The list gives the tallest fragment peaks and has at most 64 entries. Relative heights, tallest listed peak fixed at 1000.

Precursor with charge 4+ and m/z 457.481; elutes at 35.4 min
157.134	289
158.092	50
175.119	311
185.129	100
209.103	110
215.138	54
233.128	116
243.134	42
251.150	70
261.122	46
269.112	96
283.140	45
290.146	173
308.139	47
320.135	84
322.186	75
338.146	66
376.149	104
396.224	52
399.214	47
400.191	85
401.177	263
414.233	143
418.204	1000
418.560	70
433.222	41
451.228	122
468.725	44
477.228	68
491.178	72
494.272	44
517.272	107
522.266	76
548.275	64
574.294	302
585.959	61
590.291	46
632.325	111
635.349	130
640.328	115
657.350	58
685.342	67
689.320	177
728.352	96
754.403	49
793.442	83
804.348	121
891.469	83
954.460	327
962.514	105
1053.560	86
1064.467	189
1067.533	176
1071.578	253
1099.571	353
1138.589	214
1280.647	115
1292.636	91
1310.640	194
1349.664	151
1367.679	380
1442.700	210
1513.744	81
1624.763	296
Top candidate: ALEAHLKPYDDGVQDR - 0.99
Modified residues: none; Theoretical neutral mass: 1825.8959 Da; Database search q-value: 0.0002; Residues the ladder does not order: P8-Y9
Interpreted peaks: 418.204 = y3, 175.119 = y1, 574.294 = y5, 1624.763 = y14-H2O, 157.134 = a2, 401.177 = y3-NH3, 1138.589 = b10, 1442.700 = y12, 1310.640 = b12, 1064.467 = y9, 689.320 = y6, 290.146 = y2, 635.349 = b6, 451.228 = internal-LEAH, 804.348 = y7, 233.128 = internal-PY-CO, 209.103 = internal-AH, 517.272 = y4, 376.149 = internal-PYD, 185.129 = b2, 1292.636 = b12-H2O, 400.191 = y3-H2O, 320.135 = internal-EAH-H2O, 1513.744 = y13, 522.266 = b5, 322.186 = internal-AHL, 491.178 = internal-PYDD, 251.150 = internal-HL, 338.146 = internal-EAH, 585.959 = y15^3, 215.138 = internal-LE-CO, 158.092 = y1-NH3, 261.122 = internal-PY, 494.272 = a5, 243.134 = internal-LE

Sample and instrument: The material is from Carassius carassius. Sample details: material: brain; extract: phosphopeptides (TiO2 enrichment). The protein sample was treated with trypsin for digestion. The instrument in this experiment was Q Exactive.